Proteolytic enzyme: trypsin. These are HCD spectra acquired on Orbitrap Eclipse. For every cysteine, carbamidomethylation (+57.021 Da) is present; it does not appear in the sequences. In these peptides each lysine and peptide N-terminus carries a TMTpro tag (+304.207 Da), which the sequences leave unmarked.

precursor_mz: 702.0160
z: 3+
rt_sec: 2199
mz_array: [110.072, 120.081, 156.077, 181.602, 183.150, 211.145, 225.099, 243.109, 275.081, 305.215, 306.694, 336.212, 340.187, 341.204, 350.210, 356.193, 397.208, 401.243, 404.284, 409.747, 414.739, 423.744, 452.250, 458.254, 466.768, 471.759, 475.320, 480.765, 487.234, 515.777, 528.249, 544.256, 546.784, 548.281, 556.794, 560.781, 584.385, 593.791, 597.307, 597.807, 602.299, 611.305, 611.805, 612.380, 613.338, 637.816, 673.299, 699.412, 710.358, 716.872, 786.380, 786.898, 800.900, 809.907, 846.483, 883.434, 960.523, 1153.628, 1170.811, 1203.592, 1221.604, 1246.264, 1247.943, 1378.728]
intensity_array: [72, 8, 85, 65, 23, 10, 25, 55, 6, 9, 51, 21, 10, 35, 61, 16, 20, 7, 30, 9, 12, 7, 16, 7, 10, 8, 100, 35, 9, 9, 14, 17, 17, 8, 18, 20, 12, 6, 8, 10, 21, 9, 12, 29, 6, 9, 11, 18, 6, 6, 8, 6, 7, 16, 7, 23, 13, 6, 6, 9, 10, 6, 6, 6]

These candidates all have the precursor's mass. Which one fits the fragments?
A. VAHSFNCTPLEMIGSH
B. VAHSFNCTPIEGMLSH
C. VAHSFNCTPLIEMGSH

VAHSFNCTPIEGMLSH, option B.

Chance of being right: 0.99
Fragment assignments: 156.08 [y1], 243.11 [y2], 356.19 [y3], 487.23 [y4], 544.26 [y5], 673.30 [y6], 786.38 [y7], 883.43 [y8], 404.28 [b1], 475.32 [b2], 612.38 [b3], 306.69 [b3++], 699.41 [b4], 350.21 [b4++], 846.48 [b5], 423.74 [b5++], 960.52 [b6], 480.77 [b6++], 560.78 [b7++], 1221.60 [b8], 611.31 [b8++], 225.10 [y2-H2O], 341.20 [b4-H2O++], 414.74 [b5-H2O++], 471.76 [b6-H2O++], 1203.59 [b8-H2O], 602.30 [b8-H2O++], 584.39 [a3], 183.15 [int PI-CO], 211.15 [int PI], 275.08 [int NC], 340.19 [int PIE], 397.21 [int PIEG], 528.25 [int PIEGM], 110.07 [imm H], 120.08 [imm F], 305.22 [tag ion], 611.81 [b8++ iso1]